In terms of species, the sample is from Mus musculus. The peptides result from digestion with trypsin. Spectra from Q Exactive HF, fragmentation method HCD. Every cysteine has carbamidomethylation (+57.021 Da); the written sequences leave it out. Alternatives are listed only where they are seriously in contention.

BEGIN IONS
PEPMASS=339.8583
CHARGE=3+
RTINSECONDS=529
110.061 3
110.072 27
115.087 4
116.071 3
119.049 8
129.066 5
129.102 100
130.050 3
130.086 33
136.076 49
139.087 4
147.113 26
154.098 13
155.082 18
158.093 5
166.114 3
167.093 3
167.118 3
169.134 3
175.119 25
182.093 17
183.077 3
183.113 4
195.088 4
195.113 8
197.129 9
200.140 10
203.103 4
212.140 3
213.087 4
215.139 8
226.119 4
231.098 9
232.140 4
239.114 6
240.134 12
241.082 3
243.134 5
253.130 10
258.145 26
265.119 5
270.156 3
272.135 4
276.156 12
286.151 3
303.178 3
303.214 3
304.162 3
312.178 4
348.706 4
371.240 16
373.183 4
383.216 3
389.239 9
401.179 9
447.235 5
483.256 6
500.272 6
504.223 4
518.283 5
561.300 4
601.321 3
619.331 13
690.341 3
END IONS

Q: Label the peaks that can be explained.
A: y1 at 147.113 | y2 at 276.156 | y3 at 389.239 | y4 at 518.283 | y5 at 619.331 | y1-H2O at 129.102 | y1-NH3 at 130.086 | y2-H2O at 258.145 | y4-H2O at 500.272 | y5-H2O at 601.321 | b2-H2O at 182.093 | b2-NH3 at 183.077 | b3-H2O at 253.130 | b5-NH3 at 483.256

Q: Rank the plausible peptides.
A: QAAKTEIEK
Probability: 99%
Could also be: none in contention

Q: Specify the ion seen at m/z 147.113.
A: The ion at m/z 147.113 is y1, corresponding to the last residue (K), charge 1+.

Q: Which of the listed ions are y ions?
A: y1, y2, y3, y4 and y5.

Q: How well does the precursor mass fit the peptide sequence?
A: With a calculated m/z of 339.8574, the error comes to +2.8 ppm.